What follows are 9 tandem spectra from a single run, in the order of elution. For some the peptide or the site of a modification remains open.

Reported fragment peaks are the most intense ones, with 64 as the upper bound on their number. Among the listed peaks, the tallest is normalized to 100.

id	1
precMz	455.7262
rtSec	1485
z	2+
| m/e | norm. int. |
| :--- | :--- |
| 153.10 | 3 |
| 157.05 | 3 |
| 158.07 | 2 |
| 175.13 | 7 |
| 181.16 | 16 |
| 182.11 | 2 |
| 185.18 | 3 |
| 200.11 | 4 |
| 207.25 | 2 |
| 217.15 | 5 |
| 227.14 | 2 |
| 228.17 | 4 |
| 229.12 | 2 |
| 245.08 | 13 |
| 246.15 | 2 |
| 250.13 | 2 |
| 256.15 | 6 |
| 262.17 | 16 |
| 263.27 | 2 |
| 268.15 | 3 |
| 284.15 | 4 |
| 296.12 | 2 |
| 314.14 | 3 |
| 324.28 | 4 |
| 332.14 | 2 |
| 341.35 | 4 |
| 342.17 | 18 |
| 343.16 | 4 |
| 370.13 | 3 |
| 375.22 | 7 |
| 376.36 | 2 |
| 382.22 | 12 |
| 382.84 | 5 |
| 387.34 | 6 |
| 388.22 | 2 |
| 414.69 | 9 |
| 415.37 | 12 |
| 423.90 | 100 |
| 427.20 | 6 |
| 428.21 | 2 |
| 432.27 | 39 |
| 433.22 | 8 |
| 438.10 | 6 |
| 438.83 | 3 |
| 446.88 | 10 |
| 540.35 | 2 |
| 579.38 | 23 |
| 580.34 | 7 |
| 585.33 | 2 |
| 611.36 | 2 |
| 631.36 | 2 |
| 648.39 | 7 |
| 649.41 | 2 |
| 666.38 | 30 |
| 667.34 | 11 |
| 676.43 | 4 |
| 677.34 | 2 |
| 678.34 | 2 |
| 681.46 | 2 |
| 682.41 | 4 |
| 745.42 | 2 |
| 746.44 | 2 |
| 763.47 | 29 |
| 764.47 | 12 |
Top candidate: M[+15.9949]PSFGLSR, probability 99%
Precursor neutral mass: 909.438 Da
Peak assignments:
y_1: 175.13
y_2: 262.17
y_3: 375.22
y_4: 432.27
y_5: 579.38
y_6: 666.38
y_7: 763.47
y_7++: 382.22
b_2: 245.08
b_3: 332.14
y_1-H2O: 157.05
y_6-H2O: 648.39
b_3-H2O: 314.14
a_2: 217.15
parent-H2O++: 446.88
y_3 M+1: 376.36
y_4 M+1: 433.22
y_5 M+1: 580.34
y_6 M+1: 667.34
y_7 M+1: 764.47

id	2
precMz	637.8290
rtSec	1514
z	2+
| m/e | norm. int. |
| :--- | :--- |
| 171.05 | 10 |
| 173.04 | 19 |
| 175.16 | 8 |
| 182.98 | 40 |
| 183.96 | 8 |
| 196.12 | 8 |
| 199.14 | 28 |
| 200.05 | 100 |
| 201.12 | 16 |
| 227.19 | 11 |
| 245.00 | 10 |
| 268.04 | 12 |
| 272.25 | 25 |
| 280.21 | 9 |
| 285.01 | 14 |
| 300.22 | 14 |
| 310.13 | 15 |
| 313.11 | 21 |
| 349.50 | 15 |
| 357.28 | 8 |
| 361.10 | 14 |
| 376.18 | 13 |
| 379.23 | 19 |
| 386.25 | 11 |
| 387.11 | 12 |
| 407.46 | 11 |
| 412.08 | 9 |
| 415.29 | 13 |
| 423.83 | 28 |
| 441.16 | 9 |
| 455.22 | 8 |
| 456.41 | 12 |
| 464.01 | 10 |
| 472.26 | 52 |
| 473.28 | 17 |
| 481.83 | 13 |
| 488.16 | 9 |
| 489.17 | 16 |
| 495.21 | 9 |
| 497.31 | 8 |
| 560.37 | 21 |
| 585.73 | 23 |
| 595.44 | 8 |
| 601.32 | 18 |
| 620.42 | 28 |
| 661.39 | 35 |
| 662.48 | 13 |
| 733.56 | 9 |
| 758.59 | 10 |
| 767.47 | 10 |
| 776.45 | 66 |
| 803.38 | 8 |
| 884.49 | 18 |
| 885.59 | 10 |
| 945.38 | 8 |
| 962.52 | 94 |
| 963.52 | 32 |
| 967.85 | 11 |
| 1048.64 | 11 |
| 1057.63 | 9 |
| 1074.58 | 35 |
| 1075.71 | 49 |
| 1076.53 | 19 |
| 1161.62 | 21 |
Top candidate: ISCSGNQLPTVR, probability 99%
Precursor neutral mass: 1273.643 Da
Peak assignments:
y_1: 175.16
y_4: 472.26
y_8: 884.49
y_10: 1074.58
y_11: 1161.62
b_2: 201.12
b_8: 803.38
y_4-NH3: 455.22
y_4 M+1: 473.28
y_8 M+1: 885.59

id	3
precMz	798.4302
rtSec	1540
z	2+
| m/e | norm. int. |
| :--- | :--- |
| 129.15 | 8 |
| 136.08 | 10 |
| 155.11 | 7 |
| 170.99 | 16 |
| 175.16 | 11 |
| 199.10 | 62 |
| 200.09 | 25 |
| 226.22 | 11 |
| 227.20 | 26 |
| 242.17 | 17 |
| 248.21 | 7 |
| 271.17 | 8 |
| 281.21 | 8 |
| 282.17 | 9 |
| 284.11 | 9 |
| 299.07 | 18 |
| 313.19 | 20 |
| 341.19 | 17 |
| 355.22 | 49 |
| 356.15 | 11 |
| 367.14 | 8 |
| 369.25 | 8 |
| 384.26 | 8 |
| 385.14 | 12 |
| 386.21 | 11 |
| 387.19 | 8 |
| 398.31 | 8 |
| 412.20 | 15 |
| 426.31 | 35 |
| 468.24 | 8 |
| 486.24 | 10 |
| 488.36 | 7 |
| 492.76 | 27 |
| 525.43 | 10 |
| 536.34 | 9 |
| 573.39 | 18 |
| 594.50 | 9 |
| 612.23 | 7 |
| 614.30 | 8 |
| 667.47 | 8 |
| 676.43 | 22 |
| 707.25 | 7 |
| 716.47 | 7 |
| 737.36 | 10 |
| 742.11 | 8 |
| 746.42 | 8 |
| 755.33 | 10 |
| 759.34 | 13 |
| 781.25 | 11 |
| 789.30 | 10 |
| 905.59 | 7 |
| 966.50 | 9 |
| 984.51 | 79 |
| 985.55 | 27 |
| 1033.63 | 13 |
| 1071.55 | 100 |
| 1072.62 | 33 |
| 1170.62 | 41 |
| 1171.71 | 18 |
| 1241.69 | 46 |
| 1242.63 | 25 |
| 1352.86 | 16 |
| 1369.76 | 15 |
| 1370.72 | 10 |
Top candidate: IIQAVSPQWSTHTK, probability 99%
Precursor neutral mass: 1594.846 Da
Peak assignments:
y_2: 248.21
y_3: 385.14
y_4: 486.24
y_5: 573.39
y_6: 759.34
y_8: 984.51
y_8++: 492.76
y_9: 1071.55
y_9++: 536.34
y_10: 1170.62
y_11: 1241.69
y_12: 1369.76
y_13++: 742.11
b_2: 227.20
b_3: 355.22
b_4: 426.31
b_5: 525.43
y_1-H2O: 129.15
y_3-H2O: 367.14
y_4-H2O: 468.24
y_8-H2O: 966.50
b_6-H2O: 594.50
b_13-H2O++: 716.47
a_2: 199.10
a_4: 398.31
parent-H2O++: 789.30
b_3 M+1: 356.15
y_8 M+1: 985.55
y_9 M+1: 1072.62
y_10 M+1: 1171.71
y_11 M+1: 1242.63
y_12 M+1: 1370.72

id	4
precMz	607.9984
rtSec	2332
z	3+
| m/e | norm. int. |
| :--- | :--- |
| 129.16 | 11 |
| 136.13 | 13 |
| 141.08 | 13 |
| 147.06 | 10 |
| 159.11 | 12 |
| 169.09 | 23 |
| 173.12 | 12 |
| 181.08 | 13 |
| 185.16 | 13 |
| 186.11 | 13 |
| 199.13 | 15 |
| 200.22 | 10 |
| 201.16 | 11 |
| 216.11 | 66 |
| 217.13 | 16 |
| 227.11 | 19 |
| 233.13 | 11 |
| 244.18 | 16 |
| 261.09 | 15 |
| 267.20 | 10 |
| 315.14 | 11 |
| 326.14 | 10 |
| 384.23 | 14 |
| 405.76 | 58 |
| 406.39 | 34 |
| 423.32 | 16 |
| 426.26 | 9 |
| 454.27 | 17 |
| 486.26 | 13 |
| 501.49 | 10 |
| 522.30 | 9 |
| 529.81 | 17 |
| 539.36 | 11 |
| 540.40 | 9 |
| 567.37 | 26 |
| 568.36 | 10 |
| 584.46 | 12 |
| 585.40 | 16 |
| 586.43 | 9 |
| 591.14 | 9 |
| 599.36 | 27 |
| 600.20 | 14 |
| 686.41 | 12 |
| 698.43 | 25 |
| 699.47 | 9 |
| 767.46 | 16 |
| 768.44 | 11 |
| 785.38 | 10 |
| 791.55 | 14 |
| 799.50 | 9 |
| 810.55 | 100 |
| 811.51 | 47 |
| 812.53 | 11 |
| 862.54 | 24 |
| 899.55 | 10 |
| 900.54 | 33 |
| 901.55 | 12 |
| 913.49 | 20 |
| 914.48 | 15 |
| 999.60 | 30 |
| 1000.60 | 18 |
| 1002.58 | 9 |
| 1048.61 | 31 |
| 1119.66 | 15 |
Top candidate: LPEMQVSQVPEVQLPK, probability 99%
Precursor neutral mass: 1820.973 Da
Peak assignments:
y_1: 147.06
y_2: 244.18
y_5: 584.46
y_7: 810.55
y_7++: 405.76
b_5: 599.36
b_6: 698.43
b_7: 785.38
b_8: 913.49
y_1-H2O: 129.16
y_5-NH3: 567.37
b_7-H2O: 767.46
y_5-NH3 M+1: 568.36
b_5 M+1: 600.20
b_6 M+1: 699.47
y_7 M+1: 811.51

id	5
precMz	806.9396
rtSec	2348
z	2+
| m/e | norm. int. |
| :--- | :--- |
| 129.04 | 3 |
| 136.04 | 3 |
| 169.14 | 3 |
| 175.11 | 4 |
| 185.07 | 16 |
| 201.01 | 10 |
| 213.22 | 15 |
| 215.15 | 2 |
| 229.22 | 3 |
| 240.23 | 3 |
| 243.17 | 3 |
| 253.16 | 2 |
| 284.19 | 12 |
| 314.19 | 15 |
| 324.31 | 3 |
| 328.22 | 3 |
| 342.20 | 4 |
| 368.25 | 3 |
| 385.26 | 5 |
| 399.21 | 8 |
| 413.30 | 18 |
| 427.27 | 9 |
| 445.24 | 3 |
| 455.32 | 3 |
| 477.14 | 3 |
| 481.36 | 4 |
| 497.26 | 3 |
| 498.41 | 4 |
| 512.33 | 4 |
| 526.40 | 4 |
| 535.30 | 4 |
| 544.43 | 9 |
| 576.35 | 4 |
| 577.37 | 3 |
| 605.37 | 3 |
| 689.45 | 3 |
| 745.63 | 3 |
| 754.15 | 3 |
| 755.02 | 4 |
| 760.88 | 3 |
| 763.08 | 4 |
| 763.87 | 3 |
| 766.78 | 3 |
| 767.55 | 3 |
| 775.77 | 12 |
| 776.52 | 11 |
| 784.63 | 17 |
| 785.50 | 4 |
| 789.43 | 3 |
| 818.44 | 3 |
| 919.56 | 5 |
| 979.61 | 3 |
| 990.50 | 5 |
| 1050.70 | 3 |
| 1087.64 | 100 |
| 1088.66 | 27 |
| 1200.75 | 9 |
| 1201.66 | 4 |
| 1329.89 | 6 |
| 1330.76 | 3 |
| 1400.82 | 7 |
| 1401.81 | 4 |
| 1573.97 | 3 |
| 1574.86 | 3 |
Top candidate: VLAELPATELVQACR, probability 99%
Precursor neutral mass: 1611.865 Da
Peak assignments:
y_1: 175.11
y_5: 576.35
y_6: 689.45
y_7: 818.44
y_8: 919.56
y_9: 990.50
y_10: 1087.64
y_10++: 544.43
y_11: 1200.75
y_12: 1329.89
y_13: 1400.82
b_2: 213.22
b_3: 284.19
b_4: 413.30
b_5: 526.40
b_6-H2O: 605.37
a_4: 385.26
a_5: 498.41
a_8: 767.55
y_10 M+1: 1088.66
y_11 M+1: 1201.66
y_12 M+1: 1330.76
y_13 M+1: 1401.81

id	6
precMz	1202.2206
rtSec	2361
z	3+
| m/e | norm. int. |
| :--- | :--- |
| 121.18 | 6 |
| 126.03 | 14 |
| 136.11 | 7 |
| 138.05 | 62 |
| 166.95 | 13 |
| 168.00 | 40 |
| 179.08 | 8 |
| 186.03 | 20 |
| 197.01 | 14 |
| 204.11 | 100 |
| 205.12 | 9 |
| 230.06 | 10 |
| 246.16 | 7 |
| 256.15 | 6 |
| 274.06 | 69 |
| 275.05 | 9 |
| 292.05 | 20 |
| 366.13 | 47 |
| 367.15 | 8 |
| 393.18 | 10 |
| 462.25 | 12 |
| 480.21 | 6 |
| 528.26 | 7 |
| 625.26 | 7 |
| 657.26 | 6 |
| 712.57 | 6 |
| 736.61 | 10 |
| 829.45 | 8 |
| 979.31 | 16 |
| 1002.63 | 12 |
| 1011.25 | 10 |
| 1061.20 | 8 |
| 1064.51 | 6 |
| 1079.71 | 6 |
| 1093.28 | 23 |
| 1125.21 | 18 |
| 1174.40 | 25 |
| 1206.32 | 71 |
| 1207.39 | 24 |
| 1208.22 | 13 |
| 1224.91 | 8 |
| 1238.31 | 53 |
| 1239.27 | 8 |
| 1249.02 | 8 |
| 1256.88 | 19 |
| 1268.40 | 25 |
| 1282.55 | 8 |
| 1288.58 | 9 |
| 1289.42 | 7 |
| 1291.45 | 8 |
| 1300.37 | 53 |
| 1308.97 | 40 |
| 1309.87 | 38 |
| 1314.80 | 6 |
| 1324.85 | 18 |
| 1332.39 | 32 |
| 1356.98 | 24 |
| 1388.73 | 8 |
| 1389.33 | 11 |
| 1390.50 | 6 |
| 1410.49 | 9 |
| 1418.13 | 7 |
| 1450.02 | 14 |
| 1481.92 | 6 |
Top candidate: NDYSYWLSTPEPMPM[+15.9949]SM[+15.9949]APISGDNIRPFISR, probability 45%; or NDYSYWLSTPEPM[+15.9949]PM[+15.9949]SMAPISGDNIRPFISR, probability 25%; or NDYSYWLSTPEPM[+15.9949]PMSM[+15.9949]APISGDNIRPFISR, probability 25%
Precursor neutral mass: 3603.640 Da
Peak assignments, assuming the first:
y_8: 1002.63
y_10: 1174.40
y_13++: 736.61
y_18++: 1011.25
y_20++: 1125.21
y_22++: 1238.31
y_23++: 1288.58
y_24++: 1332.39
y_25++: 1388.73
y_26++: 1481.92
b_2: 230.06
b_3: 393.18
b_4: 480.21
b_6: 829.45
b_4-H2O: 462.25
b_5-H2O: 625.26
imm(Y): 136.11

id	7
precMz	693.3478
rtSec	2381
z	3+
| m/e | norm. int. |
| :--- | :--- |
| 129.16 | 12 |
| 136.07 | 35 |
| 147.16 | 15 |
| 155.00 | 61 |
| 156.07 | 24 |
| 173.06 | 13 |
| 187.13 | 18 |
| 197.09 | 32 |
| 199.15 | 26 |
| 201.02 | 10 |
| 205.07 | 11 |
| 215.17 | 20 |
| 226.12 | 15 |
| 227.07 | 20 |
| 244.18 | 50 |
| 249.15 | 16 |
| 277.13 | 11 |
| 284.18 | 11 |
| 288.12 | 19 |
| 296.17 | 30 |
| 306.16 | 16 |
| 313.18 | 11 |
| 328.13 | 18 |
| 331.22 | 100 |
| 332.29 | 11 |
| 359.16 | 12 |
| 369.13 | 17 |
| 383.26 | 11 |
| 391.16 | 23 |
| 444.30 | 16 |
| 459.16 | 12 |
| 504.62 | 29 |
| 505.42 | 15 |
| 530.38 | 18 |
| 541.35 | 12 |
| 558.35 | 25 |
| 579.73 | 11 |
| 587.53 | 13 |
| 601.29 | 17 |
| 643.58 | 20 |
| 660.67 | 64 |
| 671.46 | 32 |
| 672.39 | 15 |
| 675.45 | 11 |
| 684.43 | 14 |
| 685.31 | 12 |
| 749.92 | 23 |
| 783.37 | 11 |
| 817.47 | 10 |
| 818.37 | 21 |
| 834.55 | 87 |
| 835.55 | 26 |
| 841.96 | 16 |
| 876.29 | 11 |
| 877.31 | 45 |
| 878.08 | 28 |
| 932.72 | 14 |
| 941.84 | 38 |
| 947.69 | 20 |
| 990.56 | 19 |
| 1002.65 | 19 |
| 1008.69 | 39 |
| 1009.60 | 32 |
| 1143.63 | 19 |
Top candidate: LTVPDDMAANCIYLNIPSK, probability 85%; or LTVPDDMAANCIYLNISPK, probability 5%
Precursor neutral mass: 2077.022 Da
Peak assignments, assuming the first:
y_1: 147.16
y_3: 331.22
y_4: 444.30
y_5: 558.35
y_6: 671.46
y_7: 834.55
y_8: 947.69
y_17++: 932.72
b_2: 215.17
b_15++: 818.37
y_1-H2O: 129.16
y_3-H2O: 313.18
y_5-NH3: 541.35
y_7-NH3: 817.47
a_2: 187.13
a_4: 383.26
imm(Y): 136.07
y_6 M+1: 672.39
y_7 M+1: 835.55

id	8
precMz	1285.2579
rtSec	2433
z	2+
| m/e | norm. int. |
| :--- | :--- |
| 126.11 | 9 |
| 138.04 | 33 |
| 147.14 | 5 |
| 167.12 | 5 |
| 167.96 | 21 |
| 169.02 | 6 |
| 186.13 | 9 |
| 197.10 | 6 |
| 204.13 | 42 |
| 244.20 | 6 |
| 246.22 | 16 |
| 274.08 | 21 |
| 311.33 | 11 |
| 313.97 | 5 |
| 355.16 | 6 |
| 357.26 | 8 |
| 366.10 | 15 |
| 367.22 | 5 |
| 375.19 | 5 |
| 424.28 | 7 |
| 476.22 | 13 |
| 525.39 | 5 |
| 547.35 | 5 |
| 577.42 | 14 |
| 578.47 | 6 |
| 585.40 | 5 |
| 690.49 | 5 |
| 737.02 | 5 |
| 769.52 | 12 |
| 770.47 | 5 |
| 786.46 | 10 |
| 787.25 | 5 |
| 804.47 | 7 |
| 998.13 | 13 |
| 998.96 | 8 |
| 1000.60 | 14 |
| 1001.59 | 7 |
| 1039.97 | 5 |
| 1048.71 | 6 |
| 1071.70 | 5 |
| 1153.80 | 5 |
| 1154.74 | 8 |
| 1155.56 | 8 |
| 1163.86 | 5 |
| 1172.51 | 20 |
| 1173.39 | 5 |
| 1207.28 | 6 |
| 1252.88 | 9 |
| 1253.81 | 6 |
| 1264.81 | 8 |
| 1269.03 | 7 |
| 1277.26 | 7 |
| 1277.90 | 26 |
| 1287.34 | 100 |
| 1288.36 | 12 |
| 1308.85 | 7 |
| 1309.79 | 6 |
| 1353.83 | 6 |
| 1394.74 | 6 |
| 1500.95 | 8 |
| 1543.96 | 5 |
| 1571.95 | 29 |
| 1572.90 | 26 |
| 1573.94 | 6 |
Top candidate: not identified
Precursor neutral mass: 2568.501 Da

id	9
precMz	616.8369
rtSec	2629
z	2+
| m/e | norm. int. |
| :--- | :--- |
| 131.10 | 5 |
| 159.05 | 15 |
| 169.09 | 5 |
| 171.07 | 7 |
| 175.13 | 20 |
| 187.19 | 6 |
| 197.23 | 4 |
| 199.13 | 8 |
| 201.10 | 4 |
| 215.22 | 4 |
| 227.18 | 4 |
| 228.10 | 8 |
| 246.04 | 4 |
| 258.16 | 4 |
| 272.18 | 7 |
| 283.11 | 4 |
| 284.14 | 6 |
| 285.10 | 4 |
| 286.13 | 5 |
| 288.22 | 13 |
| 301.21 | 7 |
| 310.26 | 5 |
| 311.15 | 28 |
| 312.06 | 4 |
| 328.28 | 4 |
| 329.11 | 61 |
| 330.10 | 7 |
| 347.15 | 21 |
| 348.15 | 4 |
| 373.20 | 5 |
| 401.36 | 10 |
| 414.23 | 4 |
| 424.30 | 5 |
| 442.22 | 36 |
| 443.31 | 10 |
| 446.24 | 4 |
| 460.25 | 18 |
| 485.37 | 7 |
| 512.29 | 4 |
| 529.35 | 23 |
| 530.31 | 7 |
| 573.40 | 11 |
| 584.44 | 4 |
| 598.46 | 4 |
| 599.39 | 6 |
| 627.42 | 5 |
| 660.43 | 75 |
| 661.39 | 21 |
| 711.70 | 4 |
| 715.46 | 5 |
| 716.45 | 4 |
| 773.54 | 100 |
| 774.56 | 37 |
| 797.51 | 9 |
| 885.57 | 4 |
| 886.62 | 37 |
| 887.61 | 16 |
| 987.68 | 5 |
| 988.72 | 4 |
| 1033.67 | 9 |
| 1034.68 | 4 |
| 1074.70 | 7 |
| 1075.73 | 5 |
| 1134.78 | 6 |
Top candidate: ALCTEAALTALR, probability 75%
Precursor neutral mass: 1231.659 Da
Peak assignments:
y_1: 175.13
y_4: 460.25
y_5: 573.40
y_7: 715.46
b_7: 660.43
b_8: 773.54
y_4-H2O: 442.22
y_6-NH3: 627.42
y_2 or b_3: 288.22
b_7 M+1: 661.39
b_8 M+1: 774.56

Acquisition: Sample: Mus musculus. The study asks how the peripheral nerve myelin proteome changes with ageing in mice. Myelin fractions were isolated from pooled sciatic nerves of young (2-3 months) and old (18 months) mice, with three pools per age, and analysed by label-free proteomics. Conditions of this sample: strain: C57BL/6J; material: sciatic nerve myelin fraction (pooled nerves); extract: myelin isolated by sucrose gradient ultracentrifugation. The peptides result from digestion with trypsin. MS2 spectra: HCD, acquired on Orbitrap Fusion Lumos. The fragment scans are low resolution (about ±0.5 m/z).